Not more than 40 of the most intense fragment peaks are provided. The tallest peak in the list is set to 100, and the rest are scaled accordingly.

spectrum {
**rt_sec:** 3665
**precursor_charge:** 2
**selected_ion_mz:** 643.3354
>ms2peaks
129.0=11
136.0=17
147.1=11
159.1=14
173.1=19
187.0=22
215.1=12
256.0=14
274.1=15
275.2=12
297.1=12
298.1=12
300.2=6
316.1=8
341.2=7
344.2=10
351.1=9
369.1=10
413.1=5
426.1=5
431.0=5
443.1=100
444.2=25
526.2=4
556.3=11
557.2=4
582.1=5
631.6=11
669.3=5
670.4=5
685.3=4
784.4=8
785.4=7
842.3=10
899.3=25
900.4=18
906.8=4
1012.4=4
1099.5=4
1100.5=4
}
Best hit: GESIDDLIPAQK
Posterior probability: 0.99
PTMs: none | Monoisotopic mass: 1284.6561 Da | Precursor mass error: +0.1 ppm | Order not fixed by the main ion series: G1-E2, I4-D5, P9-Q11
Ions assigned:
| m/z | ion |
|---|---|
| 443.1 | y4 |
| 444.2 | y4 iso1 |
| 187.0 | b2 |
| 274.1 | b3 |
| 256.0 | b3-H2O |
| 159.1 | a2 |
| 147.1 | y1 |
| 129.0 | y1-H2O |
| 556.3 | y5 |
| 369.1 | b4-H2O |
| 784.4 | y7 |
| 669.3 | y6 |
| 426.1 | y4-NH3 |
| 557.2 | y5 iso1 |
| 1099.5 | y10 |

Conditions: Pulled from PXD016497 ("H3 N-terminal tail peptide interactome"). The sample was taken from Xenopus laevis. Enzymatic digestion was performed using trypsin. Data were collected with HCD fragmentation on Orbitrap Fusion. Fragment tolerance: 0.5 m/z.